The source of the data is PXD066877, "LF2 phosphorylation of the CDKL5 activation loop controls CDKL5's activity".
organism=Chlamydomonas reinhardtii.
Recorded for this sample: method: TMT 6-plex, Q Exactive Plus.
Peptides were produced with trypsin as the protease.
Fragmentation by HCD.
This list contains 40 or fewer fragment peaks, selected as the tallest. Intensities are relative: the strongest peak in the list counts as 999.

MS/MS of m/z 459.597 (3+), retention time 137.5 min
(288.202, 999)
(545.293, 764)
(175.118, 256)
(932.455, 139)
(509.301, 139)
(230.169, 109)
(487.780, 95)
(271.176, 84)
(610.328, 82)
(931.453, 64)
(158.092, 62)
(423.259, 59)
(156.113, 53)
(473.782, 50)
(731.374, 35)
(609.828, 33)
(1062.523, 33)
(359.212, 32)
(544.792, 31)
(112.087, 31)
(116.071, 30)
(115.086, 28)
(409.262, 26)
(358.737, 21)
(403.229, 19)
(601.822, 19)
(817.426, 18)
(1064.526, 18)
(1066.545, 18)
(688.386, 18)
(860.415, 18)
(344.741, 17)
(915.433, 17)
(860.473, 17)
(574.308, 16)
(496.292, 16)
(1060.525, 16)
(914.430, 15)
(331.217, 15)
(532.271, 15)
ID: [+229.1629]-EK[+229.1629]EEDLR (confident, 99%)
Theoretical neutral mass: 1375.7713 Da | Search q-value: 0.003 | Taxon: Chlamydomonas reinhardtii | Precursor neutral mass: 1375.769 Da
Marked peaks:
ion	m/z
y1	175.12
y2	288.20
y3	403.23
y4	532.27
b1	359.21
b2++	358.74
b3++	423.26
b4++	487.78
b5++	545.29
y1-NH3	158.09
y2-NH3	271.18
a1	331.22
K[+229.1629]EED internal	731.37
Imm-R-NH3	112.09
whole tag	230.17